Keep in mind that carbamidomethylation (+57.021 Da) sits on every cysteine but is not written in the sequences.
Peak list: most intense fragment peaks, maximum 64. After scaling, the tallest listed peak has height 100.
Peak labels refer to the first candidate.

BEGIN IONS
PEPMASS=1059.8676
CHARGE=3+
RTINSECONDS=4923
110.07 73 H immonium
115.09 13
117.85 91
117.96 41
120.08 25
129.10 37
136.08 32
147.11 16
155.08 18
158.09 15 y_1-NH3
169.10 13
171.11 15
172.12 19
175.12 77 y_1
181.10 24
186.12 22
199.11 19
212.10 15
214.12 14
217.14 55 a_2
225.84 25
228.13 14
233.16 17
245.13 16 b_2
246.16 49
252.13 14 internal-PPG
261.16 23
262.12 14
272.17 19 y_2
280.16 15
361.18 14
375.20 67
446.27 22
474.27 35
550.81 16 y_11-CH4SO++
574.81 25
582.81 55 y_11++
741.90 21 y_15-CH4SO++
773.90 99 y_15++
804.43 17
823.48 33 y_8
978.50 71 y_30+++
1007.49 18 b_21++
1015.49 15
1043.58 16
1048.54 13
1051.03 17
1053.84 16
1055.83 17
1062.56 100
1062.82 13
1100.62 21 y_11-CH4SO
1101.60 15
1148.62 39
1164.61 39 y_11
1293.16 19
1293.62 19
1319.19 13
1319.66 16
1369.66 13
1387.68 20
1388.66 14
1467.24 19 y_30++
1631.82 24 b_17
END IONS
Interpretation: MIPTVAANIHPSGSGPTPPGMPPM[+15.9949]PGNILGPR - about even, 40%; or MIPTVAANIHPSGSGPTPPGM[+15.9949]PPMPGNILGPR - less likely, 20%
The doubt is over which residue is modified.
Neutral mass: 3176.581 Da

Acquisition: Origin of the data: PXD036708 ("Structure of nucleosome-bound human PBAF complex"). The sample was obtained from Homo sapiens. For digestion, trypsin was used. Run on Q Exactive, fragmented with HCD.